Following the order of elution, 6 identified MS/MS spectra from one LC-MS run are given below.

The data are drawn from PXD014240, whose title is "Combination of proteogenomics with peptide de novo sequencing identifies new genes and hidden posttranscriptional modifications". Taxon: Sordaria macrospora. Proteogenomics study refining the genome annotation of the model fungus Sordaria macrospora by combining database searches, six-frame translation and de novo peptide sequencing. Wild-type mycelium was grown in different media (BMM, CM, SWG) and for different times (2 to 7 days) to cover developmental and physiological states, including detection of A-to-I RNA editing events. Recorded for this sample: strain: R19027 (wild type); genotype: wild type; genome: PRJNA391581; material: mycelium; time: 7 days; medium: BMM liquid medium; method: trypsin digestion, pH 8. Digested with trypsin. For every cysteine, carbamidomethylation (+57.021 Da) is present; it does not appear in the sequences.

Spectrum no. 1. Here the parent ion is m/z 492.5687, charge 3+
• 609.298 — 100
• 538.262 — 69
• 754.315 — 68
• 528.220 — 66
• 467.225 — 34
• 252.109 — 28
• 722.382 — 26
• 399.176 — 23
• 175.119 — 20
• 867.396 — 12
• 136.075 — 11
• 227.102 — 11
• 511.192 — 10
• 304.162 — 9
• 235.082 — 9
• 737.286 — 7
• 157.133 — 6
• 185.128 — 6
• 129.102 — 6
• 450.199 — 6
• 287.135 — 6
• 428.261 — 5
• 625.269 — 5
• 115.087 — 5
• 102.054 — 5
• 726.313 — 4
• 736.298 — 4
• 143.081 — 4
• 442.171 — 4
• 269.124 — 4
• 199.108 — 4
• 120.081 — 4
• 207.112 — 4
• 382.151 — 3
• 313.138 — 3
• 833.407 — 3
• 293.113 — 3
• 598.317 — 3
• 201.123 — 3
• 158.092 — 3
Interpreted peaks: y1+ +R (175.119), y2+ +E (304.162), y3+ +Y (467.225), y4+ +A (538.262), y5+ +A (609.298), y6+ +I (722.382), b2+ +NH (252.109), b3+ +F (399.176), b4+ +E (528.220), b5+ +P (625.269), b5++ (313.138), b6+ +E (754.315), b7+ +I (867.396), y1-NH3+ (158.092), y2-NH3+ (287.135), y3-NH3+ (450.199), y7-H2O+ (833.407), b2-NH3+ (235.082), b3-NH3+ (382.151), b4-NH3+ (511.192), b6-H2O+ (736.298), b6-NH3+ (737.286), int. AA-CO (115.087), int. AA (143.081), int. IA-CO (157.133), int. IA (185.128), int. EP-CO (199.108), int. EP (227.102), int. YE (293.113), Imm-E (102.054), Imm-F (120.081), Imm-Y (136.075)
Possible sequences: {"NHFEPEIAAYER": "very high, 99%"}
Molecular formula: C66H94N18O21
Bonds covered: 10 of 11
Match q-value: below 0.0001
Neutral mass: 1474.684 Da

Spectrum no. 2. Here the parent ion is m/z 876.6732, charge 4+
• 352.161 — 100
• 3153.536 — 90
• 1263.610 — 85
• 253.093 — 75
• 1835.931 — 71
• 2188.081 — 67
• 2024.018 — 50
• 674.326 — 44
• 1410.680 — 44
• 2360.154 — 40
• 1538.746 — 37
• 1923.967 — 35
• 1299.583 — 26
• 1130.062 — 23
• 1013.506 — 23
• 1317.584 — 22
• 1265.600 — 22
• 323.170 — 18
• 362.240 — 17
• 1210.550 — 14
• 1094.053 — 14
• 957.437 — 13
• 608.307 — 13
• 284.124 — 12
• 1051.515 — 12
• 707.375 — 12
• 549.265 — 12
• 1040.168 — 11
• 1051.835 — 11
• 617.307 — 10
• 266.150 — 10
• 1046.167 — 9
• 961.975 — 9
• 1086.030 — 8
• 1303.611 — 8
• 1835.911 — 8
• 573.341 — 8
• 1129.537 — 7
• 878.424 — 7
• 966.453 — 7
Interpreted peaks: y3+ +SKK (362.240), y5+ +MD (608.307), y6+ +V (707.375), y9+ +GTW (1051.515), y11+ +PD (1263.610), y12+ +F (1410.680), y13+ +K (1538.746), y16+ +PTV (1835.931), y17++ +S (961.975), y18+ +T (2024.018), y19++ +Y (1094.053), b2+ +DH (253.093), b3+ +V (352.161), b6+ +PPA (617.307), b7+ +G (674.326), b10+ +PEG (957.437), b14+ (1317.584), y23-NH3++ (1265.600), b14-H2O+ (1299.583), int. PPA (266.150), int. GPE (284.124), int. PPAG (323.170), int. PPAGPE (549.265), int. PTVKF (573.341)
Possible sequences: {"DHVPPAGPEGSTTAYTSPTVKFPDGTWVMDSKK": "very high, 99%"}
Molecular formula: C156H235N39O51S
Bonds covered: 16 of 32
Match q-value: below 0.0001
Neutral mass: 3502.664 Da

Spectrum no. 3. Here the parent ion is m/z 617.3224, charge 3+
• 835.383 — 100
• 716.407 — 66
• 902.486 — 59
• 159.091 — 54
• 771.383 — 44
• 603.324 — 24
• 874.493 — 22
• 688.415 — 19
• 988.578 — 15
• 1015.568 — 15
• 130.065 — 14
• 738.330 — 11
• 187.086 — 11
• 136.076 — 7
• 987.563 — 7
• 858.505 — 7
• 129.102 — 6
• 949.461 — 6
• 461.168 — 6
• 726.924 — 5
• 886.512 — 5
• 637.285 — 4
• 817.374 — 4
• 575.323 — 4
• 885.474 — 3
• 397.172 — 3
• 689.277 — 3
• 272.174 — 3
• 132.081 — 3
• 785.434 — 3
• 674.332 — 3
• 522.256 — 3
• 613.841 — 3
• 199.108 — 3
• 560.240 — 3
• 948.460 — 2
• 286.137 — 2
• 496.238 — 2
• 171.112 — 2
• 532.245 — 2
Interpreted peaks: y4+ (522.256), y5+ +D (637.285), y6+ +T (738.330), y7+ +P (835.383), y8+ +L (948.460), b5+ (603.324), b6+ +I (716.407), b7+ +W (902.486), b8+ +L (1015.568), y1-H2O+ (129.102), y6-CH4SO+ (674.332), y7-CH4SO+ (771.383), y7-H2O+ (817.374), a6+ (688.415), a7+ (874.493), int. PT-CO (171.112), int. PT (199.108), int. PTDM[Oxidation] (461.168), int. PTDM[Oxidation]V (560.240), int. PTDM[Oxidation]VE (689.277), Imm-Y (136.076), Imm-W (159.091)
Possible sequences: {"SRPVYIWLPTDM[Oxidation]VEK": "very high, 99%"}
Molecular formula: C85H132N20O24S
Bonds covered: 7 of 14
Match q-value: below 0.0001
Neutral mass: 1848.945 Da

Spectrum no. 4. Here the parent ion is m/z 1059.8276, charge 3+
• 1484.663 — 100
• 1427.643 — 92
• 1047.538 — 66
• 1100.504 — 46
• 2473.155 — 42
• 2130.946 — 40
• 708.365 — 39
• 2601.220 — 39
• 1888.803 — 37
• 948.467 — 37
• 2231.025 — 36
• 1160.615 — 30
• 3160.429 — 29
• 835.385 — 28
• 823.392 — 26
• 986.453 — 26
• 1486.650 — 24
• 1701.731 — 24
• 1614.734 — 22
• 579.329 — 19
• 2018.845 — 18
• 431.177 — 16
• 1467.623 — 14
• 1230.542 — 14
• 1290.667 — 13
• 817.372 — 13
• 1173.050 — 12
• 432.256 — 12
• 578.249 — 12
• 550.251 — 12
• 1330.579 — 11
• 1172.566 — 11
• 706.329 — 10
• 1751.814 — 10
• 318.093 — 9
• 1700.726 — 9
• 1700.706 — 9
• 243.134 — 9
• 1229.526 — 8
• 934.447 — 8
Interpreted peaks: y3+ +REK (432.256), y4+ +F (579.329), y5+ +E (708.365), y6+ +D (823.392), y7+ +Y (986.453), y8+ +N (1100.504), y9+ +E (1229.526), y10+ +T (1330.579), y11+ +P (1427.643), y12+ +G (1484.663), y14+ +SE (1700.726), y16+ +ST (1888.803), y18+ +IE (2130.946), b4+ (431.177), b5+ +F (578.249), b6+ +K (706.329), b7+ +E (835.385), b8+ +I (948.467), b9+ +V (1047.538), b10+ +I (1160.615), y12-NH3+ (1467.623), b7-H2O+ (817.372), a5+ (550.251), int. EI (243.134), int. SDD (318.093)
Possible sequences: {"LSDDFKEIVIESTSEGPTENYDEFREK": "very high, 99%"}
Molecular formula: C138H209N33O53
Bonds covered: 19 of 26
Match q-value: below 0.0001
Neutral mass: 3176.461 Da

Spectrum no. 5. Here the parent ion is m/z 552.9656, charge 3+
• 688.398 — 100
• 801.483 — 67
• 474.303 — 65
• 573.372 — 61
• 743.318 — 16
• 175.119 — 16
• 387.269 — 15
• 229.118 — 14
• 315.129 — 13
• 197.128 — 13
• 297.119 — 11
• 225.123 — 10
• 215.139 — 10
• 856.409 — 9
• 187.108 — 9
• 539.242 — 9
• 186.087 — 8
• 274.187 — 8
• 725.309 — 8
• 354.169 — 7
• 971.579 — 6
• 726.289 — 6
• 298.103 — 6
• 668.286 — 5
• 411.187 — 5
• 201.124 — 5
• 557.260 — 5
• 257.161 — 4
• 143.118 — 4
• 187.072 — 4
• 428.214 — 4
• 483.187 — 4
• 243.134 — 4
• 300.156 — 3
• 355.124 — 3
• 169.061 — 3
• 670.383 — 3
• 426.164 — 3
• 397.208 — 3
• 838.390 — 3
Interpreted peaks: y1+ +R (175.119), y2+ +V (274.187), y3+ +L (387.269), y4+ +S (474.303), y5+ +V (573.372), y6+ +D (688.398), y7+ +L (801.483), y9+ +GI (971.579), b2+ +EL (243.134), b5+ +EGQ (557.260), b7+ +EG (743.318), b8+ +I (856.409), y2-NH3+ (257.161), y6-H2O+ (670.383), b2-H2O+ (225.123), b3-H2O+ (354.169), b4-H2O+ (411.187), b5-H2O+ (539.242), b6-H2O+ (668.286), b7-H2O+ (725.309), b7-NH3+ (726.289), b8-H2O+ (838.390), a2+ (215.139), int. EG-H2O (169.061), int. GQ (186.087), int. EG (187.072), int. VS (187.108), int. SL (201.124), int. LD (229.118), int. EGQ-H2O (297.119), int. LEG (300.156), int. EGQ (315.129), int. LEGQ (428.214)
Possible sequences: {"ELEGQEGILDVSLVR": "very high, 99%"}
Molecular formula: C71H121N19O26
Bonds covered: 11 of 14
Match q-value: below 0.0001
Neutral mass: 1655.875 Da

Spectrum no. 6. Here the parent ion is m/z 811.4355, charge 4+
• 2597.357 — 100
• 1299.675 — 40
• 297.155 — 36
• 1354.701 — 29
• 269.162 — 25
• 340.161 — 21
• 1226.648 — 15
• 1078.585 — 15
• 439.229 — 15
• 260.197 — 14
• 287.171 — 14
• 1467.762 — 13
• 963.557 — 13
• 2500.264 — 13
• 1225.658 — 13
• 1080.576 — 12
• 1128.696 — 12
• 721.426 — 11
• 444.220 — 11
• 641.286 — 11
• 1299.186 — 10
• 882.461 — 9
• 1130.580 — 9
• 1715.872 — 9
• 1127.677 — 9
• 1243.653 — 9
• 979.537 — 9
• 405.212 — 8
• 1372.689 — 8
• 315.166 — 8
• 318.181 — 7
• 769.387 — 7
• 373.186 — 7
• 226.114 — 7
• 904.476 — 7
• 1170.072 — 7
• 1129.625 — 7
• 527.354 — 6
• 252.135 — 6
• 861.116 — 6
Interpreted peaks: y2+ +LK (260.197), y6+ (721.426), y8+ +NK (963.557), y9+ +D (1078.585), y10+ +F (1225.658), y11+ +E (1354.701), y12+ +L (1467.762), y14+ +TF (1715.872), y19++ (1129.625), y21+ +NQ (2500.264), y22+ +P (2597.357), y22++ (1299.186), b4+ (315.166), b4-H2O+ (297.155), b5-H2O+ (444.220), a4+ (287.171), int. VFA (318.181), int. PNQ (340.161), int. ASVF (405.212), int. PNQV (439.229), int. PNQVSD (641.286)
Possible sequences: {"GASVFAIPNQVSDKITFLEFDNKNFSILK": "high, 90%"}
Molecular formula: C150H232N36O44
Bonds covered: 12 of 28
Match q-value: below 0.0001
Neutral mass: 3241.713 Da